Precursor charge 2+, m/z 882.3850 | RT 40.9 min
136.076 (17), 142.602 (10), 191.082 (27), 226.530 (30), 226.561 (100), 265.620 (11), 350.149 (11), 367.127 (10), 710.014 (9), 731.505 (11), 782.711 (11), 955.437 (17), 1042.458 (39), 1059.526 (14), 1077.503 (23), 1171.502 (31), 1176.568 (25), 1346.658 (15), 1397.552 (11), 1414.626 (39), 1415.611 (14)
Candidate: YWGSVESGNYSGTNSR
Conf.: 90%
Mods: none | Calculated monoisotopic mass: 1762.7547 Da | Precursor error: +0.4 ppm | Bonds covered: 3 of 15 | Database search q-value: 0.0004 | Protein match: NAD-binding protein (FOMPIDRAFT_78996, S8DTM9) | Location: 295-310
Peak annotations: 136.076 is immonium Y, 350.149 is b2, 1042.458 is y10, 1171.502 is y11, 1414.626 is y14

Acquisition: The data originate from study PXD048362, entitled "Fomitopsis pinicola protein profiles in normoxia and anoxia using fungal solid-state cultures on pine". The sample originates from Fomitopsis pinicola. Cleavage enzyme: trypsin. Data were collected on Orbitrap Exploris 480.